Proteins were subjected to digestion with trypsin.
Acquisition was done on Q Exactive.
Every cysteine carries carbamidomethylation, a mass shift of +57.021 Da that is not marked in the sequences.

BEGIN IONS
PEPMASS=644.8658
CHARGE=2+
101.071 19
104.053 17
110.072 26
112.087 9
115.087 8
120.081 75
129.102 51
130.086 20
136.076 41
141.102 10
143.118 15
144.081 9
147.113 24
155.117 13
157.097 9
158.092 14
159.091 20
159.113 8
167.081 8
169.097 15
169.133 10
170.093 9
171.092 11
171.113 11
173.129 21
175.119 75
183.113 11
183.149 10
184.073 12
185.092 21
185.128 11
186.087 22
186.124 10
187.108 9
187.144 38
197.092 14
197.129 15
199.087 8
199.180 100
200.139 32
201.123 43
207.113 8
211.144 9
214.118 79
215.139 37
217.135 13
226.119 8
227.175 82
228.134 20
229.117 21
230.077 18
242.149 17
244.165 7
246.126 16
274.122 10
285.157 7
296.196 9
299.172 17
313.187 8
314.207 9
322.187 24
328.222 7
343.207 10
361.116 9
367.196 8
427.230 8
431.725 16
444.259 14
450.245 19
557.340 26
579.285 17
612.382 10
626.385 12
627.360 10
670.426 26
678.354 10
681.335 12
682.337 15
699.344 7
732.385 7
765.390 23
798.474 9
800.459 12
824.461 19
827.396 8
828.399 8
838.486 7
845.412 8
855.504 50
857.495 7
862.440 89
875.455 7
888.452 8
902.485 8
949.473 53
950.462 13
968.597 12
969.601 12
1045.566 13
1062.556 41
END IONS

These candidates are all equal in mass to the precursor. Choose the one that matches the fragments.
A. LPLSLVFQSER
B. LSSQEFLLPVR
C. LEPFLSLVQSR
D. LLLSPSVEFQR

D: LLLSPSVEFQR. b and y ion matches: 3 for A, 2 for B, 2 for C and 10 for D.

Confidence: confident
What each peak is: y1 (175.119), y3 (450.245), y4 (579.285), y5 (678.354), y6 (765.390), y7 (862.440), y7++ (431.725), y8 (949.473), y9 (1062.556), b2 (227.175), y1-NH3 (158.092), y7-NH3 (845.412), a2 (199.180), int. LLS-H2O (296.196), int. LLS (314.207), immonium Q (101.071), immonium R-NH3 (112.087), immonium F (120.081)